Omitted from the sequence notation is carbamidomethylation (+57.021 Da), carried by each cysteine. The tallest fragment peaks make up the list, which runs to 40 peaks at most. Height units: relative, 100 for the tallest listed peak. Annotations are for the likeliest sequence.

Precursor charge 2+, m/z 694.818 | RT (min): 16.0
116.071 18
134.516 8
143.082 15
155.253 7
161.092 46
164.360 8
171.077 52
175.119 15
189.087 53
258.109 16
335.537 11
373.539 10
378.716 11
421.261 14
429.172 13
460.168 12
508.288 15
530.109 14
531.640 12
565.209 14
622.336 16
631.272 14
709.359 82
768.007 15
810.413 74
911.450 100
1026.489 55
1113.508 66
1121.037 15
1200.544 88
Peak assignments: 175.119 -> y1; 421.261 -> y3; 508.288 -> y4; 622.336 -> y5; 709.359 -> y6; 810.413 -> y7; 911.450 -> y8; 1026.489 -> y9; 1113.508 -> y10; 1200.544 -> y11; 189.087 -> b2; 171.077 -> b2-H2O; 258.109 -> b3-H2O; 460.168 -> b5-H2O; 161.092 -> a2
Candidates: {"STSSDTTSNSFVR": "99%"}
Mods: none | Chemical formula: C55H89N17O25 | Measured neutral mass: 1387.621 Da | Stretches of unproven order: S1-T2, F11-V12

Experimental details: The sample under study is from Homo sapiens. The technique used to fragment the peptides was HCD.